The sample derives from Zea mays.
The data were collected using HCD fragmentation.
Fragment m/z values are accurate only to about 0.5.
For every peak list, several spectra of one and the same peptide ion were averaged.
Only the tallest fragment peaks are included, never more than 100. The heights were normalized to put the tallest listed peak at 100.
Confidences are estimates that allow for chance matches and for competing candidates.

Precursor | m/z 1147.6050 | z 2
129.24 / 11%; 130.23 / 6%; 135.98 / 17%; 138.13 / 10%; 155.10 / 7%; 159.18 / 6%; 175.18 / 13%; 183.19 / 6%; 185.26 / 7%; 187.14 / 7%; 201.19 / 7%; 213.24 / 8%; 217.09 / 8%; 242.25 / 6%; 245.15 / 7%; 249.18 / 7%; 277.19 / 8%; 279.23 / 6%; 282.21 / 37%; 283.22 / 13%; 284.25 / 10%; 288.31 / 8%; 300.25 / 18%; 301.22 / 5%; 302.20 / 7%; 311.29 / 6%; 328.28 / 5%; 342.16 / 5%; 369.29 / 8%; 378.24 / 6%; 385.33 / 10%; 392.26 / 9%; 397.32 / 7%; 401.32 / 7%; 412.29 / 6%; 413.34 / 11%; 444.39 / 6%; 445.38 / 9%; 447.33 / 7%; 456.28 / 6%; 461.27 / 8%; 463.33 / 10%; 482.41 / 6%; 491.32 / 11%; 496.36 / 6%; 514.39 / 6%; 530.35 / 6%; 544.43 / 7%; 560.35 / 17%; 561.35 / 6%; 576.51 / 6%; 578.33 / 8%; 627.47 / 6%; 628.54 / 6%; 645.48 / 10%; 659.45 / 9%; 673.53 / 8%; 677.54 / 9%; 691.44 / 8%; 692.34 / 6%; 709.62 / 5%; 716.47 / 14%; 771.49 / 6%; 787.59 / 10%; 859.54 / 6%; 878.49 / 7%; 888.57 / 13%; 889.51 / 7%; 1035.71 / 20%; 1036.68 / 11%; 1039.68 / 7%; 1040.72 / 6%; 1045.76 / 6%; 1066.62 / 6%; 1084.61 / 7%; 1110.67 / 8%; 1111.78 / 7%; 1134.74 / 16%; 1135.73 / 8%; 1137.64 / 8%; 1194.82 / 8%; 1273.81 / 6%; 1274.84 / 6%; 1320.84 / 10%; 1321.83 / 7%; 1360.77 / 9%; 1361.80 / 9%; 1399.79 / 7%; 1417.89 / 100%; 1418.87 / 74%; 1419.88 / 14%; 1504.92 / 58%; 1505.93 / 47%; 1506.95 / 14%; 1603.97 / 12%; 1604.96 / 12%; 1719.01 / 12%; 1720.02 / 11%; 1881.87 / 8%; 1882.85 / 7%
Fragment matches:
175.18  y1 +R
288.31  y2 +L
544.43  y4 +QQ
645.48  y5 +T
716.47  y6 +A
787.59  y7 +A
888.57  y8 +T
1035.71  y9 +F
1134.74  y10 +V
1320.84  y12 +GE
1417.89  y13 +P
709.62  y13(2+)
1504.92  y14 +S
1603.97  y15 +V
1719.01  y16 +D
201.19  b2 +LS
300.25  b3 +V
413.34  b4 +I
576.51  b5 +Y
691.44  b6 +D
627.47  y5-H2O
1399.79  y13-H2O
183.19  b2-H2O
282.21  b3-H2O
673.53  b6-H2O
859.54  b8-H2O
385.33  a4
889.51  y8 iso1
1036.68  y9 iso1
1135.73  y10 iso1
1321.83  y12 iso1
1418.87  y13 iso1
1505.93  y14 iso1
1604.96  y15 iso1
1720.02  y16 iso1
Best candidate: LSVIYDVSPGEVFTAATQQLR (99%)
Modifications: none; Theoretical neutral mass: 2293.1954 Da; Backbone bonds with an ion: 17 of 20; Residues the ladder does not order: L1-S2, G10-E11